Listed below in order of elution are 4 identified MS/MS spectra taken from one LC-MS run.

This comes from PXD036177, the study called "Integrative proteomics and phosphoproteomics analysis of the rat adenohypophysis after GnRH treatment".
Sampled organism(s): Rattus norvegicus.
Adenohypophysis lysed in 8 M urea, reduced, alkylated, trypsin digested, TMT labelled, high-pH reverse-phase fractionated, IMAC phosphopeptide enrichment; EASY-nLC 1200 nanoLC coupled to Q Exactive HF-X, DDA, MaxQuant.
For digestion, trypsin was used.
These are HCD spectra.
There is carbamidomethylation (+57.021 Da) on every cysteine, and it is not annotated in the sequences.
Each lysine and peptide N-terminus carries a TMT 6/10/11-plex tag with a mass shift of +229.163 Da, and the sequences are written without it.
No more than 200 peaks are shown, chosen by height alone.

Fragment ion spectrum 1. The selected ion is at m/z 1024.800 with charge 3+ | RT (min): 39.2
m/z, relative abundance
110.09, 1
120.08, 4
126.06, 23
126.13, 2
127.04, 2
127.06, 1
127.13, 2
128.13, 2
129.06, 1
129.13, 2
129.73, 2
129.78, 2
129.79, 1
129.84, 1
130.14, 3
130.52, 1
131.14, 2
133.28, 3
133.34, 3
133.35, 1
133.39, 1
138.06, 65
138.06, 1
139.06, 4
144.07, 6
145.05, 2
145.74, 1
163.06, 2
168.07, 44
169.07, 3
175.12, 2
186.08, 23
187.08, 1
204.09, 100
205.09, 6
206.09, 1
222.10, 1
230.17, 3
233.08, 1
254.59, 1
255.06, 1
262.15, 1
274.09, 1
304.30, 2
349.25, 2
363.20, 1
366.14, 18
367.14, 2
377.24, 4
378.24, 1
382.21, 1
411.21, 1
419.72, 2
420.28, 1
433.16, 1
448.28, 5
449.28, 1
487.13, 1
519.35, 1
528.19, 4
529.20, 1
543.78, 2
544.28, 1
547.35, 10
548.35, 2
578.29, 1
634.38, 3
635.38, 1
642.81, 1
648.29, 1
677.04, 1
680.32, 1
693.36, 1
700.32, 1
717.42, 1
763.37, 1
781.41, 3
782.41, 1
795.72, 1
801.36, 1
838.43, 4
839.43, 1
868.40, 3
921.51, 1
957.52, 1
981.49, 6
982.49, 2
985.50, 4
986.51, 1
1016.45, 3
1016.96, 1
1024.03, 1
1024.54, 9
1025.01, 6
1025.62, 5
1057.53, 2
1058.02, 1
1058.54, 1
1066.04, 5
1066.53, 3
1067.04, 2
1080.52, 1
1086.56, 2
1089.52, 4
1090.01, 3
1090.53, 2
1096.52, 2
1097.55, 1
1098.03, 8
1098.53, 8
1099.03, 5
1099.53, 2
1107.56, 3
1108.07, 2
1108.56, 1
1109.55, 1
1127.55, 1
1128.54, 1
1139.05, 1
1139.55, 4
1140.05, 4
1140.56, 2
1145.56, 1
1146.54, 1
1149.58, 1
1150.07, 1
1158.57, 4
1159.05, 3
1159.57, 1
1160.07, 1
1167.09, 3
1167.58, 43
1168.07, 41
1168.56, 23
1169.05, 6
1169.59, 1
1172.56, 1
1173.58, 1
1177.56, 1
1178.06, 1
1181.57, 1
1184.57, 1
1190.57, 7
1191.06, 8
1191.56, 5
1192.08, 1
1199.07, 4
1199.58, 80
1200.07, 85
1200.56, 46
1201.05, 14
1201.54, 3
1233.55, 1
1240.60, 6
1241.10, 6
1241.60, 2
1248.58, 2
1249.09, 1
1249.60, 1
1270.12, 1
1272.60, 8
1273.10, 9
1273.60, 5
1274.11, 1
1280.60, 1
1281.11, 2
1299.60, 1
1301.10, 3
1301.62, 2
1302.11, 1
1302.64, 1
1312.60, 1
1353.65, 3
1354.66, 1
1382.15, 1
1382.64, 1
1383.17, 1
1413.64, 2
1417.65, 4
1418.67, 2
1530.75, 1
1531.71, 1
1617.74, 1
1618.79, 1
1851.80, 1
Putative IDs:
#1 FAVSM(+15.99)GFTSEDLSTN(+876.32)TSR isolated at M+1 [probable, 90%]
Mods: oxidation on M5 and an N-glycan of composition HexNAc2Hex2Fuc1 on N15
Backbone bonds with an ion: 13 of 17
Observed mass: 3071.378 Da (M+1 peak)
Order not fixed by the main ion series: E10-D11, L12-N15
Peaks accounted for: 175.12 (y1); 262.15 (y2); 363.20 (y3); 377.24 (b1); 448.28 (b2); 547.35 (b3); 634.38 (b4); 781.41 (b5); 838.43 (b6); 985.50 (b7); 1086.56 (b8); 1173.58 (b9); 1417.65 (b11); 717.42 (b5-CH4SO); 921.51 (b7-CH4SO); 1353.65 (b11-CH4SO); 349.25 (a1); 519.35 (a3); 138.06 (ox HexNAc fragment); 144.07 (ox HexNAc fragment); 168.07 (ox HexNAc-2H2O); 186.08 (ox HexNAc-H2O); 204.09 (ox HexNAc); 366.14 (ox HexHexNAc); 528.19 (ox Hex2HexNAc); 1098.03 (Y0^2); 1199.58 (Y1^2); 1272.60 (Y1+Fuc^2); 1301.10 (Y2^2); 433.16 (internal-TSED); 120.08 (Imm-F); 230.17 (tag ion); 126.13 (tag reporter); 127.13 (tag reporter); 128.13 (tag reporter); 129.13 (tag reporter); 130.14 (tag reporter); 131.14 (tag reporter); 139.06 (ox HexNAc fragment 13C); 169.07 (ox HexNAc-2H2O 13C); 187.08 (ox HexNAc-H2O 13C); 205.09 (ox HexNAc 13C); 206.09 (ox HexNAc 13C2); 367.14 (ox HexHexNAc 13C); 378.24 (b1 13C); 449.28 (b2 13C); 529.20 (ox Hex2HexNAc 13C); 548.35 (b3 13C); 635.38 (b4 13C); 782.41 (b5 13C); 839.43 (b6 13C); 986.51 (b7 13C); 1098.53 (Y0^2 13C); 1099.03 (Y0^2 13C2); 1099.53 (Y0^2 13C3); 1200.07 (Y1^2 13C); 1200.56 (Y1^2 13C2); 1273.10 (Y1+Fuc^2 13C); 1273.60 (Y1+Fuc^2 13C2)

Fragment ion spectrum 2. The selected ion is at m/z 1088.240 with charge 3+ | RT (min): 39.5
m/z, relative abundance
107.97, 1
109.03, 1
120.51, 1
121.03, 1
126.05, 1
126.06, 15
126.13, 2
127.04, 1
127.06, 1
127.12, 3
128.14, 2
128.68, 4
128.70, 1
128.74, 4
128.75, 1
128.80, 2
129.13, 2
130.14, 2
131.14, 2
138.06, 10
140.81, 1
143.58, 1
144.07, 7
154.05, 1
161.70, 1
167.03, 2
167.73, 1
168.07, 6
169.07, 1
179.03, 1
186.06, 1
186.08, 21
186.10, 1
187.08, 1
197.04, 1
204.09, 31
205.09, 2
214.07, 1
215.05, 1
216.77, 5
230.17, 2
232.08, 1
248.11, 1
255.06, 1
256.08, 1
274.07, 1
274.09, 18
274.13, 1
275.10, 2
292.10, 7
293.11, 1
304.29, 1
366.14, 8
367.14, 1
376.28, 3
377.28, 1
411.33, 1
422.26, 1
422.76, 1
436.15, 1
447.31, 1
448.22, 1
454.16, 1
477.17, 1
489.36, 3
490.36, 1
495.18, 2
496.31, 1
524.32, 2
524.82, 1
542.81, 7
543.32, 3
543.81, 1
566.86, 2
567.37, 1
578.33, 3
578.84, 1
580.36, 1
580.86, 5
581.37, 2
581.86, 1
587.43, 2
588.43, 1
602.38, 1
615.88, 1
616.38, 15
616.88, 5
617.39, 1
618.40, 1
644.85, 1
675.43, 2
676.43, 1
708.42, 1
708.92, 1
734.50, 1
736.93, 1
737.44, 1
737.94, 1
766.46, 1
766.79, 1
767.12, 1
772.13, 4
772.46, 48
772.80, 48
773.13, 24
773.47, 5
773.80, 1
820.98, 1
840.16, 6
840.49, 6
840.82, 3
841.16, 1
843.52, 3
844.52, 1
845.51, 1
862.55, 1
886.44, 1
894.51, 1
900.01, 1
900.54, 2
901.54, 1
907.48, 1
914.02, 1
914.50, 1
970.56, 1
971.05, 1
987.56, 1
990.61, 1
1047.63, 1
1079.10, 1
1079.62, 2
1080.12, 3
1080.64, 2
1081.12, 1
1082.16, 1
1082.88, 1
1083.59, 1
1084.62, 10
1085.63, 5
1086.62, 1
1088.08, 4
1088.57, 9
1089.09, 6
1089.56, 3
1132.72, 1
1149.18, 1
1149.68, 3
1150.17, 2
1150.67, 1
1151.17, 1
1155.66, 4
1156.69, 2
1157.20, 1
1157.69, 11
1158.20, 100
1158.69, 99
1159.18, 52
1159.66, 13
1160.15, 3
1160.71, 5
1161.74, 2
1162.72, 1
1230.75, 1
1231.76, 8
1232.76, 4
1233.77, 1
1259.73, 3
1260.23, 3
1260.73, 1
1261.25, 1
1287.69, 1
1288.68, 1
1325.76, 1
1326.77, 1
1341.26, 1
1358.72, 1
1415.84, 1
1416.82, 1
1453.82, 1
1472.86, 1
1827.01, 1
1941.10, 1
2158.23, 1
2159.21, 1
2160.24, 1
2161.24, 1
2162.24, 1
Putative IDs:
#1 KFQQGIAPS(+947.32)GPAGELK [probable, 90%]
Mods: O-linked sugar of composition HexNAc1Hex1NeuAc2 on S9
Backbone bonds with an ion: 11 of 15
Observed mass: 3261.698 Da
Order not fixed by the main ion series: F2-Q4, P11-A12, G13-E14
Peaks accounted for: 376.28 (y1); 489.36 (y2); 675.43 (y4); 843.52 (y6); 900.54 (y7); 987.56 (y8); 1084.62 (y9); 542.81 (y9^2); 1155.66 (y10); 578.33 (y10^2); 587.43 (b1); 990.61 (b4); 524.32 (b5^2); 1160.71 (b6); 580.86 (b6^2); 1231.76 (b7); 616.38 (b7^2); 736.93 (b10^2); 914.02 (b14^2); 970.56 (b15^2); 1132.72 (a6); 138.06 (ox HexNAc fragment); 144.07 (ox HexNAc fragment); 168.07 (ox HexNAc-2H2O); 186.08 (ox HexNAc-H2O); 204.09 (ox HexNAc); 274.09 (ox NeuAc-H2O); 292.10 (ox NeuAc); 366.14 (ox HexHexNAc); 772.46 (Y0^3); 840.16 (Y1^3); 1158.20 (Y0^2); 1259.73 (Y1^2); 230.17 (tag ion); 126.13 (tag reporter); 127.12 (tag reporter); 128.14 (tag reporter); 129.13 (tag reporter); 130.14 (tag reporter); 131.14 (tag reporter); 169.07 (ox HexNAc-2H2O 13C); 187.08 (ox HexNAc-H2O 13C); 205.09 (ox HexNAc 13C); 275.10 (ox NeuAc-H2O 13C); 293.11 (ox NeuAc 13C); 367.14 (ox HexHexNAc 13C); 377.28 (y1 13C); 490.36 (y2 13C); 524.82 (b5^2 13C); 543.32 (y9^2 13C); 543.81 (y9^2 13C2); 578.84 (y10^2 13C); 581.37 (b6^2 13C); 581.86 (b6^2 13C2); 616.88 (b7^2 13C); 617.39 (b7^2 13C2); 676.43 (y4 13C); 737.44 (b10^2 13C); 737.94 (b10^2 13C2); 772.80 (Y0^3 13C); 773.13 (Y0^3 13C2); 773.47 (Y0^3 13C3); 840.49 (Y1^3 13C); 840.82 (Y1^3 13C2); 841.16 (Y1^3 13C3); 844.52 (y6 13C); 901.54 (y7 13C); 971.05 (b15^2 13C); 1085.63 (y9 13C); 1158.69 (Y0^2 13C); 1159.18 (Y0^2 13C2); 1232.76 (b7 13C); 1233.77 (b7 13C2); 1260.23 (Y1^2 13C); 1260.73 (Y1^2 13C2)

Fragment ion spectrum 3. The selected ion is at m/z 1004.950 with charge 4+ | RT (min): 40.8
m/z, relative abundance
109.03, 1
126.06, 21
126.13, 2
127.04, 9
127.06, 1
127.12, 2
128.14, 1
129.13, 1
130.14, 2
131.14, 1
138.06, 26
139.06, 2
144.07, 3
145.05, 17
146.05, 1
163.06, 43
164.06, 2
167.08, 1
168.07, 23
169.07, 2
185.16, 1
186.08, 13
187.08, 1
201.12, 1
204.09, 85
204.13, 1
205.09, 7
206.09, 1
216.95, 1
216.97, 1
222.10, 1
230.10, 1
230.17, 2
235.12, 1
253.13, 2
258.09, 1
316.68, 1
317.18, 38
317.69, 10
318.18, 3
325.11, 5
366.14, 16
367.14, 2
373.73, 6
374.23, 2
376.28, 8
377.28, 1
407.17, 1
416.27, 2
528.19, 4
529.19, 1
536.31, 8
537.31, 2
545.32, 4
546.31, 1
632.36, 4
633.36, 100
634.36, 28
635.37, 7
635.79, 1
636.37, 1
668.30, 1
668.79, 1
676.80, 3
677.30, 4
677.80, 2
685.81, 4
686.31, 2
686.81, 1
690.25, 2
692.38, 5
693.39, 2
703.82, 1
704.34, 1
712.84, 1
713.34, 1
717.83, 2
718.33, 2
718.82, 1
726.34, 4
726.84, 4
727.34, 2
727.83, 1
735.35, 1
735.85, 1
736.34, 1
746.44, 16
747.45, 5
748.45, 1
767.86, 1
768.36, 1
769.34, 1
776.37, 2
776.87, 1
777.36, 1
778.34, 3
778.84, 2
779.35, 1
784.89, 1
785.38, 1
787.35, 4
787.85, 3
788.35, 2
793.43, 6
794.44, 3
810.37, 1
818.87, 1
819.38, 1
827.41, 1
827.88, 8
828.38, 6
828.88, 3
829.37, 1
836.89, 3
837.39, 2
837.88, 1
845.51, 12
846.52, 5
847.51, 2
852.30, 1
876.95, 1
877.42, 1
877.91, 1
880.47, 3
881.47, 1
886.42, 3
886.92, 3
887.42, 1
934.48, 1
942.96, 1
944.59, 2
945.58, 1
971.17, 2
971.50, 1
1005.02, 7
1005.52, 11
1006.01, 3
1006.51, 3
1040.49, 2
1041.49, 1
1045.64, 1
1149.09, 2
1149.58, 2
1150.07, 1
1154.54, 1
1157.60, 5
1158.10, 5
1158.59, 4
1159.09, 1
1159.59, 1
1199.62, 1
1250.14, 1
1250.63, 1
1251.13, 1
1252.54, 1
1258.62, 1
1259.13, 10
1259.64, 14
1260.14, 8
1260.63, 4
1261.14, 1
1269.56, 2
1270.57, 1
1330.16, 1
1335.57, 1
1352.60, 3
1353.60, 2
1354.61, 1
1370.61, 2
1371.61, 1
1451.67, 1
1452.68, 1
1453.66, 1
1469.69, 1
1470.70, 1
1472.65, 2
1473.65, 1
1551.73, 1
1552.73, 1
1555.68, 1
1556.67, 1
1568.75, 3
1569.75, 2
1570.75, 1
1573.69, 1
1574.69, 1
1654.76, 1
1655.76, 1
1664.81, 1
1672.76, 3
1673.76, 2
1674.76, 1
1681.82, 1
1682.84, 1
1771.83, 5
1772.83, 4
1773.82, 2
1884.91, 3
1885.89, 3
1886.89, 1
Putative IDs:
#1 SVEFTSCN(+1702.58)DTVVIPCK [probable, 90%]
Mods: an N-glycan of composition HexNAc2Hex8 on N8
Backbone bonds with an ion: 13 of 15
Observed mass: 4015.771 Da
Order not fixed by the main ion series: S1-V2, N8-D9
Peaks accounted for: 376.28 (y1); 536.31 (y2); 633.36 (y3); 317.18 (y3^2); 746.44 (y4); 373.73 (y4^2); 845.51 (y5); 944.59 (y6); 1045.64 (y7); 416.27 (b2); 545.32 (b3); 692.38 (b4); 793.43 (b5); 880.47 (b6); 1040.49 (b7); 1269.56 (b9); 1370.61 (b10); 1469.69 (b11); 1568.75 (b12); 1681.82 (b13); 1352.60 (b10-H2O); 138.06 (ox HexNAc fragment); 144.07 (ox HexNAc fragment); 168.07 (ox HexNAc-2H2O); 186.08 (ox HexNAc-H2O); 204.09 (ox HexNAc); 366.14 (ox HexHexNAc); 528.19 (ox Hex2HexNAc); 1157.60 (Y0^2); 1259.13 (Y1^2); 201.12 (internal-TV); 230.10 (internal-PC-CO); 258.09 (internal-PC); 230.17 (tag ion); 126.13 (tag reporter); 127.12 (tag reporter); 128.14 (tag reporter); 129.13 (tag reporter); 130.14 (tag reporter); 131.14 (tag reporter); 139.06 (ox HexNAc fragment 13C); 169.07 (ox HexNAc-2H2O 13C); 187.08 (ox HexNAc-H2O 13C); 205.09 (ox HexNAc 13C); 206.09 (ox HexNAc 13C2); 317.69 (y3^2 13C); 318.18 (y3^2 13C2); 367.14 (ox HexHexNAc 13C); 374.23 (y4^2 13C); 377.28 (y1 13C); 529.19 (ox Hex2HexNAc 13C); 537.31 (y2 13C); 634.36 (y3 13C); 635.37 (y3 13C2); 636.37 (y3 13C3); 693.39 (b4 13C); 747.45 (y4 13C); 748.45 (y4 13C2); 794.44 (b5 13C); 846.52 (y5 13C); 847.51 (y5 13C2); 1041.49 (b7 13C); 1158.10 (Y0^2 13C); 1158.59 (Y0^2 13C2); 1159.09 (Y0^2 13C3); 1259.64 (Y1^2 13C); 1260.14 (Y1^2 13C2); 1260.63 (Y1^2 13C3); 1353.60 (b10-H2O 13C); 1354.61 (b10-H2O 13C2); 1371.61 (b10 13C); 1470.70 (b11 13C); 1569.75 (b12 13C); 1570.75 (b12 13C2)

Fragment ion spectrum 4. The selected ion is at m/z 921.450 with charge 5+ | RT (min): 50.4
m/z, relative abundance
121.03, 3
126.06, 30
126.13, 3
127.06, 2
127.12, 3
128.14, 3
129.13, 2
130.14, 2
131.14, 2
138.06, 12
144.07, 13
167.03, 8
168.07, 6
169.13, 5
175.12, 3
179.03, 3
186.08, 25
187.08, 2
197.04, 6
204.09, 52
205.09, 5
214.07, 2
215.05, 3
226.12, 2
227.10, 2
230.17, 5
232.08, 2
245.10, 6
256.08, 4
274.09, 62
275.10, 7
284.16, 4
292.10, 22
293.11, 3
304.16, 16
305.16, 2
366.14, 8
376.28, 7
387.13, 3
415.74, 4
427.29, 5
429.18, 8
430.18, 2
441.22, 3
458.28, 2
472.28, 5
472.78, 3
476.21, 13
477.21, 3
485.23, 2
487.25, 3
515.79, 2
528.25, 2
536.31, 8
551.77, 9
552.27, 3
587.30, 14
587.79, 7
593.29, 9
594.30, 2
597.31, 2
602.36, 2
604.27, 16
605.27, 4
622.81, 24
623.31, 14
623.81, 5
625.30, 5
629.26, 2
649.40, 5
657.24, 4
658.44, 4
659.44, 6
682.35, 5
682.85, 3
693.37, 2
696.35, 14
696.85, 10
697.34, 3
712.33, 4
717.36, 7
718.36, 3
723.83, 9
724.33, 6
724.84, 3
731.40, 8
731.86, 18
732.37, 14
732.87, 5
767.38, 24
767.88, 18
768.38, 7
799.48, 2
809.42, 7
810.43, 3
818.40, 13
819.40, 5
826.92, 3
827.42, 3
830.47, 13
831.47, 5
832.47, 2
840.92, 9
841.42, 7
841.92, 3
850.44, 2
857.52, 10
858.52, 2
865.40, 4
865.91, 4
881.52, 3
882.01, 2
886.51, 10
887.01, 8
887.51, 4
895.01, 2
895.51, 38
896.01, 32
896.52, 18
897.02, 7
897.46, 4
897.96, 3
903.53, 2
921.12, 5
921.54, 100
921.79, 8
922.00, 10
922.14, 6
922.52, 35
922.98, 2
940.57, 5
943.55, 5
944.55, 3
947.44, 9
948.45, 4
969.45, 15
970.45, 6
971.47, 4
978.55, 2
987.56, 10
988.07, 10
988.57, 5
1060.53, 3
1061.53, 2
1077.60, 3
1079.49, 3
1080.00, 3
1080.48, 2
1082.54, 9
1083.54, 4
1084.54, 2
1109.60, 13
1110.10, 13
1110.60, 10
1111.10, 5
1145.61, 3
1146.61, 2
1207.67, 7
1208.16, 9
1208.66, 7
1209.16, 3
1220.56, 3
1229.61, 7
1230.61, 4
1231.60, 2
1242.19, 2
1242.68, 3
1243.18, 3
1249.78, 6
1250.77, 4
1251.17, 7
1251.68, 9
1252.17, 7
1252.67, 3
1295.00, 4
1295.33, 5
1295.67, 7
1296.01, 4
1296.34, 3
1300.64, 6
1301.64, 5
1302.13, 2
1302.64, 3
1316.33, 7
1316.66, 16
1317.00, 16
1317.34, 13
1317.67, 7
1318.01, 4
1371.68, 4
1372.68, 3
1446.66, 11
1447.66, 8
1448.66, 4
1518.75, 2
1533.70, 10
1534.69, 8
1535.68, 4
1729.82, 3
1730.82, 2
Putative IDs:
#1 CVLEVISDSLSKPSPM(+15.99)PVSPECLETLQGDER with O-linked sugar of composition HexNAc1Hex1NeuAc1 (+656.228 Da); the site is not settled [probable, 90%]
Observed mass: 4602.214 Da
Peaks accounted for: 175.12 (y1); 304.16 (y2); 476.21 (y4); 604.27 (y5); 717.36 (y6); 818.40 (y7); 947.44 (y8); 1060.53 (y9); 1220.56 (y10); 1446.66 (y12); 723.83 (y12^2); 1533.70 (y13); 1729.82 (y15); 865.40 (y15^2); 1079.49 (y19^2); 602.36 (b3); 731.40 (b4); 830.47 (b5); 943.55 (b6); 1145.61 (b8); 895.51 (b12^2); 987.56 (b14^2); 1109.60 (b16^2); 1207.67 (b18^2); 1251.17 (b19^2); 886.51 (b12-H2O^2); 978.55 (b14-H2O^2); 1242.19 (b19-H2O^2); 138.06 (ox HexNAc fragment); 144.07 (ox HexNAc fragment); 168.07 (ox HexNAc-2H2O); 186.08 (ox HexNAc-H2O); 204.09 (ox HexNAc); 274.09 (ox NeuAc-H2O); 292.10 (ox NeuAc); 366.14 (ox HexHexNAc); 657.24 (ox HexHexNAcNeuAc); 1316.33 (Y0^3); 227.10 (internal-PE); 245.10 (internal-PM(+15.99)); 284.16 (internal-PVS); 387.13 (internal-PEC); 429.18 (internal-PSPM(+15.99)); 441.22 (internal-PM(+15.99)PV); 528.25 (internal-PM(+15.99)PVS); 625.30 (internal-PSPM(+15.99)PV); 629.26 (internal-PECLE); 230.17 (tag ion); 126.13 (tag reporter); 127.12 (tag reporter); 128.14 (tag reporter); 129.13 (tag reporter); 130.14 (tag reporter); 131.14 (tag reporter); 187.08 (ox HexNAc-H2O 13C); 205.09 (ox HexNAc 13C); 275.10 (ox NeuAc-H2O 13C); 293.11 (ox NeuAc 13C); 305.16 (y2 13C); 430.18 (internal-PSPM(+15.99) 13C); 477.21 (y4 13C); 605.27 (y5 13C); 718.36 (y6 13C); 724.33 (y12^2 13C); 724.84 (y12^2 13C2); 819.40 (y7 13C); 831.47 (b5 13C); 832.47 (b5 13C2); 865.91 (y15^2 13C); 887.01 (b12-H2O^2 13C); 887.51 (b12-H2O^2 13C2); 896.01 (b12^2 13C); 896.52 (b12^2 13C2); 897.02 (b12^2 13C3); 944.55 (b6 13C); 948.45 (y8 13C); 988.07 (b14^2 13C); 988.57 (b14^2 13C2); 1061.53 (y9 13C); 1080.00 (y19^2 13C); 1110.10 (b16^2 13C); 1110.60 (b16^2 13C2); 1111.10 (b16^2 13C3); 1146.61 (b8 13C); 1208.16 (b18^2 13C); 1208.66 (b18^2 13C2); 1209.16 (b18^2 13C3); 1251.68 (b19^2 13C); 1252.17 (b19^2 13C2); 1252.67 (b19^2 13C3); 1316.66 (Y0^3 13C); 1317.00 (Y0^3 13C2); 1317.34 (Y0^3 13C3); 1447.66 (y12 13C); 1448.66 (y12 13C2); 1534.69 (y13 13C); 1730.82 (y15 13C)